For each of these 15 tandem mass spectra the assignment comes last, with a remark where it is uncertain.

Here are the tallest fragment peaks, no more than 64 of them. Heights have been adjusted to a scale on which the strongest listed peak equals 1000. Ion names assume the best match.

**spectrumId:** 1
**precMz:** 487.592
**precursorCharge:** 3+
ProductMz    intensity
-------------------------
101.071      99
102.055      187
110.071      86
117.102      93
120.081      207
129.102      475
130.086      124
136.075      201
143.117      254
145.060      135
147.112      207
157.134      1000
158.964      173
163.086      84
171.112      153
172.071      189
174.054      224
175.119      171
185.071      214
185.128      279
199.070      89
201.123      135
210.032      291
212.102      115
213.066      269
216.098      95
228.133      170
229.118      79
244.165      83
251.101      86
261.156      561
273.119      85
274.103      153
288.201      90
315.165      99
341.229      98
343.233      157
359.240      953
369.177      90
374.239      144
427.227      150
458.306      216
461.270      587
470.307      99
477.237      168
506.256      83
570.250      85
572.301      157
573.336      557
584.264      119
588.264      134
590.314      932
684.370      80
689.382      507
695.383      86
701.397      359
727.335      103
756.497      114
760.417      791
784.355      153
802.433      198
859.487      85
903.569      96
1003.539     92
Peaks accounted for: 147.112: y1; 261.156: y3; 374.239: y4; 461.270: y5; 590.314: y6; 689.382: y7; 760.417: y8; 859.487: y9; 1003.539: y11; 185.128: b2; 129.102: y1-H2O; 130.086: y1-NH3; 572.301: y6-H2O; 584.264: b7-H2O; 157.134: a2; 244.165: a3; 228.133: int GVA; 274.103: int SGE; 315.165: int SGVA; 102.055: E immonium
ID: AISGESGVAVESIGGK (99%)
From protein: Putative sensor protein (NVIE_001930, A0A060HLB0); Protein's organism: Nitrososphaera viennensis; Measured neutral mass: 1459.754 Da

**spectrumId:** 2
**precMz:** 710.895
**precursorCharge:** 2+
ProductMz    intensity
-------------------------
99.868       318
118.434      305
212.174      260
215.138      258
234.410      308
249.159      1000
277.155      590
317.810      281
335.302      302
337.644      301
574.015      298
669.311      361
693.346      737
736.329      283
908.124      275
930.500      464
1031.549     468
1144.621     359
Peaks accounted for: 930.500: y9; 1031.549: y10; 1144.621: y11; 277.155: b2; 249.159: a2; 215.138: int LT
ID: YILTGALAQEVSR (90%)
From protein: Isopentenyl-diphosphate delta-isomerase (fni, A0A060HHI3); Protein's organism: Nitrososphaera viennensis; Measured neutral mass: 1419.775 Da

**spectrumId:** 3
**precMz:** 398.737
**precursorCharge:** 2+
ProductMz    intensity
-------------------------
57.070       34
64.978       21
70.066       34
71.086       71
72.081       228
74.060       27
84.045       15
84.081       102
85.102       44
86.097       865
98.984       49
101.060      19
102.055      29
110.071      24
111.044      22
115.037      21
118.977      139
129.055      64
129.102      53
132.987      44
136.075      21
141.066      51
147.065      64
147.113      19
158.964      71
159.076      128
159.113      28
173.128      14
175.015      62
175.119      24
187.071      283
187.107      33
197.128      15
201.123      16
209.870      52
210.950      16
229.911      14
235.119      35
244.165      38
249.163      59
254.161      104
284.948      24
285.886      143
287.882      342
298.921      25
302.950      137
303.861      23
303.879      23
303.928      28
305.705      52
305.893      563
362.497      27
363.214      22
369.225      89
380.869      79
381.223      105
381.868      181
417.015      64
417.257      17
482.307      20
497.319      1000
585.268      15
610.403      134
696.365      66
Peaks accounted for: 147.113: y1; 244.165: y2; 497.319: y4; 249.163: y4++; 610.403: y5; 305.705: y5++; 187.071: b2; 129.102: y1-H2O; 159.076: a2; 254.161: int PR; 70.066: P immonium; 84.045: E-H2O immonium; 84.081: K-NH3 immonium; 86.097: L/I immonium; 102.055: E immonium
ID: GEIPRPK (85%)
From protein: Nitrogen regulatory protein P-II (NVIE_014550, A0A060HQ70); Protein's organism: Nitrososphaera viennensis; Measured neutral mass: 795.459 Da

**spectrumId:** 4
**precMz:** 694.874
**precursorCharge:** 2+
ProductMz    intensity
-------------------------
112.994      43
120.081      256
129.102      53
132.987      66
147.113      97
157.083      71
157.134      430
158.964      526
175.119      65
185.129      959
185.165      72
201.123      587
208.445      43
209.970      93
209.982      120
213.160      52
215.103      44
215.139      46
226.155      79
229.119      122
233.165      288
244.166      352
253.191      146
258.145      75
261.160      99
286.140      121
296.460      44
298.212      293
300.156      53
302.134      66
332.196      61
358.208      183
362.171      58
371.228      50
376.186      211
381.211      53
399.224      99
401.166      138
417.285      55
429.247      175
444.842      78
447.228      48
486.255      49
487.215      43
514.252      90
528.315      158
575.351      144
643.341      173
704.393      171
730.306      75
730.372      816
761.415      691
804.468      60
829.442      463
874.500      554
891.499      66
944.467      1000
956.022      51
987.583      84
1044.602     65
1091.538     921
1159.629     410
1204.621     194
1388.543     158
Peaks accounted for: 147.113: y1; 244.166: y2; 358.208: y3; 429.247: y4; 528.315: y5; 643.341: y6; 730.372: y7; 829.442: y8; 944.467: y9; 1091.538: y10; 1204.621: y11; 185.129: b2; 298.212: b3; 129.102: y1-H2O; 226.155: y2-H2O; 157.134: a2; 215.103: int DV; 233.165: int LF-CO; 261.160: int LF; 286.140: int DVA; 302.134: int DVS; 332.196: int ALF; 362.171: int FDV; 376.186: int LFD; 120.081: F immonium
ID: LALFDVSDVANPK (99%)
From protein: Beta propeller domain containing protein (NVIE_002220, A0A060HML7); Protein's organism: Nitrososphaera viennensis; Measured neutral mass: 1387.733 Da

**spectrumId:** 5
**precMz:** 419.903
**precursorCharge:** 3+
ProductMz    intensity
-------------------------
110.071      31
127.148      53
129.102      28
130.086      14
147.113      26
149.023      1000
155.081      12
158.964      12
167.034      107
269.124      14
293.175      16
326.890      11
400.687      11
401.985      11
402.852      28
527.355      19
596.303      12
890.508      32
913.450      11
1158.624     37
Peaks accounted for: 147.113: y1; 527.355: y5; 890.508: y8; 1158.624: y11; 129.102: y1-H2O; 130.086: y1-NH3; 110.071: H immonium
ID: VPGNPEHPAIVK (90%)
From protein: Uncharacterized protein (NVIE_015760, A0A060HRJ9); Protein's organism: Nitrososphaera viennensis; Measured neutral mass: 1256.687 Da

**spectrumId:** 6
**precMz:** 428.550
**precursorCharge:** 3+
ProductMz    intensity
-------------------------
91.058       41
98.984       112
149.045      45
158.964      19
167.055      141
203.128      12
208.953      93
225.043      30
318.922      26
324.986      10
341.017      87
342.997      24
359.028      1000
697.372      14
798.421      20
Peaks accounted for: 697.372: y6; 798.421: y7
ID: EAGEVTGTVHQR (60%)
Measured neutral mass: 1282.628 Da

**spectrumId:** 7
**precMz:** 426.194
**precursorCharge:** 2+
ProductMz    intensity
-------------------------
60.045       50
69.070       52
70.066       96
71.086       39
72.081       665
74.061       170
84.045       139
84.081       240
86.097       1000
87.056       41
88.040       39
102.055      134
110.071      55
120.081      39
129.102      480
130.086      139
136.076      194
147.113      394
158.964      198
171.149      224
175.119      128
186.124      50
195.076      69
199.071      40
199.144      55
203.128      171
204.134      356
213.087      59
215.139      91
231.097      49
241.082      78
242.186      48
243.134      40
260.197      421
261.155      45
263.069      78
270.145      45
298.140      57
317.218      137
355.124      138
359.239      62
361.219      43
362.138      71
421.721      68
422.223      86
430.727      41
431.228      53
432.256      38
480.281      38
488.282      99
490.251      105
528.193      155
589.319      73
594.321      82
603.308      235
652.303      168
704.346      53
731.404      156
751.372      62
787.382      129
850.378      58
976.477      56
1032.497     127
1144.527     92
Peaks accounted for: 147.113: y1; 260.197: y2; 490.251: y4; 589.319: y5; 704.346: y6; 263.069: b2; 362.138: b3; 129.102: y1-H2O; 130.086: y1-NH3; 242.186: y2-H2O; 199.071: b2-CH4SO; 298.140: b3-CH4SO; 528.193: b5-CH4SO; 72.081: V immonium; 84.081: K-NH3 immonium; 86.097: L/I immonium; 88.040: D immonium
ID: M[Oxidation]DVDDIK (99%)
From protein: Archaeal thermosome (thsA, A0A060HVX6); Protein's organism: Nitrososphaera viennensis; Measured neutral mass: 850.373 Da

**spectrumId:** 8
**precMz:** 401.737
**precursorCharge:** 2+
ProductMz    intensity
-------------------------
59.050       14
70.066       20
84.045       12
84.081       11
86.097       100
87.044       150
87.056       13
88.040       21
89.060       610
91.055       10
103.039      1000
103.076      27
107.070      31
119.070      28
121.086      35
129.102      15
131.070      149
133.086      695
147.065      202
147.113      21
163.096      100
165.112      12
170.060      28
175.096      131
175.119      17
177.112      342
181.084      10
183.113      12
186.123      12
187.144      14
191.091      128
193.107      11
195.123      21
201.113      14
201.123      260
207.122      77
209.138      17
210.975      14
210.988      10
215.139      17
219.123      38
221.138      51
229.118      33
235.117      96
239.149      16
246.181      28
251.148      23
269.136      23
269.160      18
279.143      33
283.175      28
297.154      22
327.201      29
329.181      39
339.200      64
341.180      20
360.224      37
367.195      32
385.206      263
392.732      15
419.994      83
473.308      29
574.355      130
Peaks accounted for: 147.113: y1; 246.181: y2; 360.224: y3; 473.308: y4; 574.355: y5; 229.118: b2; 129.102: y1-H2O; 88.040: a1; 201.123: a2; 392.732: precursor-H2O++; 84.081: K-NH3 immonium; 86.097: L/I immonium; 87.056: N immonium
ID: DLTLNVK (90%)
From protein: Uncharacterized protein (NVIE_016740, A0A060HS03); Protein's organism: Nitrososphaera viennensis; Measured neutral mass: 801.459 Da

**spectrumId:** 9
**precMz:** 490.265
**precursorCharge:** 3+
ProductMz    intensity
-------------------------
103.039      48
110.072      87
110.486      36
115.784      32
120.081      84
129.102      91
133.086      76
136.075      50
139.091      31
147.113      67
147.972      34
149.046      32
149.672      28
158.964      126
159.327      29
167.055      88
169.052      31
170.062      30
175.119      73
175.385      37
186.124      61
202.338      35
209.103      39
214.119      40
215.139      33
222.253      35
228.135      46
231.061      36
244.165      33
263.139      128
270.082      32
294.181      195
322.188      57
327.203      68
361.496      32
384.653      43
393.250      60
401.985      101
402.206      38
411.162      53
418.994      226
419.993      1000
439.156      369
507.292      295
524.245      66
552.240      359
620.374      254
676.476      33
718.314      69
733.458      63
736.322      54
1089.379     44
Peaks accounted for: 147.113: y1; 294.181: y2; 393.250: y3; 507.292: y4; 620.374: y5; 733.458: y6; 231.061: b2; 439.156: b4; 552.240: b5; 736.322: b7; 129.102: y1-H2O; 718.314: b7-H2O; 411.162: a4; 524.245: a5; 322.188: int AHI; 327.203: int INV; 110.072: H immonium; 120.081: F immonium
ID: DDAHIPSLINVFK (99%)
From protein: NADH-quinone oxidoreductase subunit C (nuoC, A0A060HQG4); Protein's organism: Nitrososphaera viennensis; Measured neutral mass: 1467.773 Da

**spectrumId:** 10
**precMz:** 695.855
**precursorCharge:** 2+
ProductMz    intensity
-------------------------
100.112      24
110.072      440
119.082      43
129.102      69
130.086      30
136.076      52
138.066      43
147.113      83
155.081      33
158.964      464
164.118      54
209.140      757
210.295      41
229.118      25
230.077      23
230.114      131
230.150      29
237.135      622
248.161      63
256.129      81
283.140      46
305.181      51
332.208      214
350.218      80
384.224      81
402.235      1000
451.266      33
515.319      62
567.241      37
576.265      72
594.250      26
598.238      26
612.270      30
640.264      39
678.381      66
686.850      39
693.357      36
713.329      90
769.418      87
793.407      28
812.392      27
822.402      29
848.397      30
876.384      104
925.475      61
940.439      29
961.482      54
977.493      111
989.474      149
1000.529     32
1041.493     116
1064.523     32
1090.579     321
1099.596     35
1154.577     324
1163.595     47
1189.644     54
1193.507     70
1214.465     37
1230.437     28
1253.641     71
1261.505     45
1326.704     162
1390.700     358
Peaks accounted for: 147.113: y1; 248.161: y2; 305.181: y3; 402.235: y4; 515.319: y5; 678.381: y6; 793.407: y7; 940.439: y8; 1041.493: y9; 1154.577: y10; 1253.641: y11; 237.135: b2; 350.218: b3; 451.266: b4; 713.329: b6; 876.384: b7; 989.474: b8; 129.102: y1-H2O; 130.086: y1-NH3; 230.150: y2-H2O; 384.224: y4-H2O; 977.493: y9-CH4SO; 1090.579: y10-CH4SO; 1189.644: y11-CH4SO; 332.208: b3-H2O; 812.392: b7-CH4SO; 925.475: b8-CH4SO; 209.140: a2; 848.397: a7; 961.482: a8; 686.850: precursor-H2O++; 1390.700: precursor; 155.081: int PG; 256.129: int PGT; 110.072: H immonium; 136.076: Y immonium
ID: HVLTM[Oxidation]DYLPGTK (99%)
From protein: ABC-1 domain-containing protein (NVIE_027970, A0A060HKN0); Protein's organism: Nitrososphaera viennensis; Measured neutral mass: 1389.695 Da

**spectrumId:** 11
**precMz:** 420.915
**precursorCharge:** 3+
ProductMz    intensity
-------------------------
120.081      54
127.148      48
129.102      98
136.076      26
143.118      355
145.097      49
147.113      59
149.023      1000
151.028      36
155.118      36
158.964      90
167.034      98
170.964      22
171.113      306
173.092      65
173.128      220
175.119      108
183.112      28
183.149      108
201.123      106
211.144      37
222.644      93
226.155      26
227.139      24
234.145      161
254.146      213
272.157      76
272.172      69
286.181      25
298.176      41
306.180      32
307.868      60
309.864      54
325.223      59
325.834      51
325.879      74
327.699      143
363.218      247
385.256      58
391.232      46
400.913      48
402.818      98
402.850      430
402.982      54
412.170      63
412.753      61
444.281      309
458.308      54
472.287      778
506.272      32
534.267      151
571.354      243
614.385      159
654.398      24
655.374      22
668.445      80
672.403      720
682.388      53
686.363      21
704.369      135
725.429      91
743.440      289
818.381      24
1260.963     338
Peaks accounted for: 147.113: y1; 234.145: y2; 444.281: y4; 222.644: y4++; 614.385: y6; 534.267: b6; 704.369: b8; 129.102: y1-H2O; 686.363: b8-H2O; 506.272: a6; 120.081: F immonium
ID: KFGGSGLGLPISK (90%)
From protein: histidine kinase (NVIE_001570, A0A060HME2); Protein's organism: Nitrososphaera viennensis; Measured neutral mass: 1259.723 Da

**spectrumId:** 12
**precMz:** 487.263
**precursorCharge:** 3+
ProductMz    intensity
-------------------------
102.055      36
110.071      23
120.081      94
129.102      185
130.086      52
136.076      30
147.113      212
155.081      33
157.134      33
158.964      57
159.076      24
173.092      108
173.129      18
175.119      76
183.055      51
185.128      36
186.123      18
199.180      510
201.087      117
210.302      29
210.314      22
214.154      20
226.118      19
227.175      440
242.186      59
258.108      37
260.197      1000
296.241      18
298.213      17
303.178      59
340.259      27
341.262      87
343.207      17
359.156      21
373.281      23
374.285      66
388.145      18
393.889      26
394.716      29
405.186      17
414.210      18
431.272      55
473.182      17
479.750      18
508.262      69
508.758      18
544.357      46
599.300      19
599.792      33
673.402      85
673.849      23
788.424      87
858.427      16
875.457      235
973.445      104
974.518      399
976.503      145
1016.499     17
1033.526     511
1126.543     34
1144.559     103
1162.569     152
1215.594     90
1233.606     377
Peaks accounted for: 175.119: y1; 303.178: y2; 431.272: y3; 544.357: y4; 673.402: y5; 788.424: y6; 394.716: y6++; 875.457: y7; 976.503: y8; 1033.526: y9; 1162.569: y10; 1233.606: y11; 673.849: y12++; 227.175: b2; 298.213: b3; 858.427: y7-NH3; 479.750: y8-H2O++; 1016.499: y9-NH3; 508.262: y9-H2O++; 508.758: y9-NH3++; 1144.559: y10-H2O; 1215.594: y11-H2O; 199.180: a2; 157.134: int IA-CO; 159.076: int GT; 173.092: int AE-CO; 185.128: int IA; 201.087: int AE; 242.186: int LK; 258.108: int AEG; 359.156: int AEGT; 102.055: E immonium
ID: IIAEGTSDELKQR (99%)
From protein: ABC efflux transporter, ATP-binding protein, Drug Exporter-1 (DrugE1) Family (drrA, A0A060HE54); Protein's organism: Nitrososphaera viennensis; Measured neutral mass: 1458.767 Da

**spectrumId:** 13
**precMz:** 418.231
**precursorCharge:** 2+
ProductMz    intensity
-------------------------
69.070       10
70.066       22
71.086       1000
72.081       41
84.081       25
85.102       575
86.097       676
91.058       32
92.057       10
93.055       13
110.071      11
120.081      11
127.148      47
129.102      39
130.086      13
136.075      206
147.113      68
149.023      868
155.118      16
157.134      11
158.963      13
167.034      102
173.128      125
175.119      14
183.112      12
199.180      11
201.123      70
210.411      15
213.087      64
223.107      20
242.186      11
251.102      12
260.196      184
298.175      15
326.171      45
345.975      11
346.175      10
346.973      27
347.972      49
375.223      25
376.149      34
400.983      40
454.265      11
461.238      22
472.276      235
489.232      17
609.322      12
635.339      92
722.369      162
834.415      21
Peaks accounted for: 147.113: y1; 260.196: y2; 375.223: y3; 472.276: y4; 635.339: y5; 722.369: y6; 201.123: b2; 461.238: b4; 129.102: y1-H2O; 130.086: y1-NH3; 242.186: y2-H2O; 454.265: y4-H2O; 183.112: b2-H2O; 346.175: b3-H2O; 173.128: a2; 326.171: int PDI; 376.149: int YPD; 489.232: int YPDI; 70.066: P immonium; 84.081: K-NH3 immonium; 86.097: L/I immonium; 136.075: Y immonium
ID: LSYPDIK (99%)
From protein: ABC efflux transporter, ATP-binding protein, Drug Exporter-1 (DrugE1) Family (drrA, A0A060HE54); Protein's organism: Nitrososphaera viennensis; Measured neutral mass: 834.447 Da

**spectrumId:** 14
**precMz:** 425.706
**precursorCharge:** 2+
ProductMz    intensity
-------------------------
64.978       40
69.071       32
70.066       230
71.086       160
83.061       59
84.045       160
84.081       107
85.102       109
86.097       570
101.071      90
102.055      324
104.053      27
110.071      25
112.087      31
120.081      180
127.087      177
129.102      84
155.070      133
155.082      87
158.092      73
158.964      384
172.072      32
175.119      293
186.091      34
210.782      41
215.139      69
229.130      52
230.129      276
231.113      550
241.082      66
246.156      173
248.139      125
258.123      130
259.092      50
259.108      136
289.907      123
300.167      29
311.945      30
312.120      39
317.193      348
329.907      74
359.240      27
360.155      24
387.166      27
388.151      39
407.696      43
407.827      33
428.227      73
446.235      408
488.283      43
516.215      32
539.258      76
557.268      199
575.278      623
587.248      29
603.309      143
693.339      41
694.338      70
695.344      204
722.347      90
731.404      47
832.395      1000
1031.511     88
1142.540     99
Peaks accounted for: 175.119: y1; 246.156: y2; 317.193: y3; 446.235: y4; 575.278: y5; 722.347: y6; 158.092: y1-NH3; 229.130: y2-NH3; 300.167: y3-NH3; 428.227: y4-H2O; 557.268: y5-H2O; 258.123: b2-H2O; 259.108: b2-NH3; 387.166: b3-H2O; 388.151: b3-NH3; 587.248: b5-H2O; 101.071: a1; 248.139: a2; 84.045: E-H2O immonium; 102.055: E immonium; 112.087: R-NH3 immonium; 120.081: F immonium
ID: QFEEAAR (99%)
From protein: Stomatin-like protein (NVIE_014050, A0A060HG84); Protein's organism: Nitrososphaera viennensis; Measured neutral mass: 849.397 Da

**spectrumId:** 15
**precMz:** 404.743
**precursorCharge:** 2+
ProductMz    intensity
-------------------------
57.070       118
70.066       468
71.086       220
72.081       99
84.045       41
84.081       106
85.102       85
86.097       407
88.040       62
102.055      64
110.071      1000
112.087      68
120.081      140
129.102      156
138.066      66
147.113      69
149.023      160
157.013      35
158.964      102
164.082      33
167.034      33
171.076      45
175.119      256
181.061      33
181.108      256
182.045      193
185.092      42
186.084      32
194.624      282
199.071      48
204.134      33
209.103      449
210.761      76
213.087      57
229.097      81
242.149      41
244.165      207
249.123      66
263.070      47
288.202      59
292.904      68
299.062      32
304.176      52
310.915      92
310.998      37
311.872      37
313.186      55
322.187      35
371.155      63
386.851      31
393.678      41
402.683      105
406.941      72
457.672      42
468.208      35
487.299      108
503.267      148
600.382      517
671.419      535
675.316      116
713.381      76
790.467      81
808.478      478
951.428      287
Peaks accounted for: 175.119: y1; 487.299: y4; 600.382: y5; 671.419: y6; 209.103: b2; 322.187: b3; 304.176: b3-H2O; 181.108: a2; 808.478: precursor; 242.149: int IQ; 313.186: int AIQ; 84.045: Q-NH3 immonium; 86.097: L/I immonium; 110.071: H immonium; 112.087: R-NH3 immonium
ID: HAIQLAR (95%)
From protein: Putative NorQ like ATPase (NVIE_017710, A0A060HLD6); Protein's organism: Nitrososphaera viennensis; Measured neutral mass: 807.471 Da

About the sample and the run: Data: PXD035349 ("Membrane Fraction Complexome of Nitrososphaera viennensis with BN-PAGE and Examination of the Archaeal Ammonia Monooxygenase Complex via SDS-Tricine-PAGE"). The sample material stems from Nitrososphaera viennensis EN76. The proteins were cleaved with trypsin. Instrument | Q Exactive HF. The software merged each recognised isotope cluster into one peak at charge 1.